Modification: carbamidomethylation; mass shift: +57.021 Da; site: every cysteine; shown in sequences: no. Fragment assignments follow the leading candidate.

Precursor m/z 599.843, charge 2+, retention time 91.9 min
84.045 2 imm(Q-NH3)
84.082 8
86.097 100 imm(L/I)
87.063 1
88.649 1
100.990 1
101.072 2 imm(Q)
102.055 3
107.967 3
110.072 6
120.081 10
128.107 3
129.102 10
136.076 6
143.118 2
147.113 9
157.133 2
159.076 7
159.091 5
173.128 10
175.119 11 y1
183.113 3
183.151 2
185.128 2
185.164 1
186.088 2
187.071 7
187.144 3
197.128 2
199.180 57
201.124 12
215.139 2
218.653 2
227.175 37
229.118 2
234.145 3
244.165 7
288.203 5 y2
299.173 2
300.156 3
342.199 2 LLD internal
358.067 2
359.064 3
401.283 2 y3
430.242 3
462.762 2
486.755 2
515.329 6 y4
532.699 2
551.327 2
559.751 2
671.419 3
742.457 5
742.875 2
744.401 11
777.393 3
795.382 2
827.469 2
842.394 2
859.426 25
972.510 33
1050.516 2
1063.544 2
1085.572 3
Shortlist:
#1 [+42.0106]-ALLDTQNLLR (leaning, 75%)
#2 something else (doubtful, 25%)

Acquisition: The analysed material came from Homo sapiens. Erythroid cells differentiated in vitro from cord blood; protein digestion and label-free LC-MS/MS on a Q Exactive. Experimental condition: material: cord blood-derived erythroid cells; method: label-free, Q Exactive. The proteins had been digested by trypsin. Spectra were acquired by HCD fragmentation.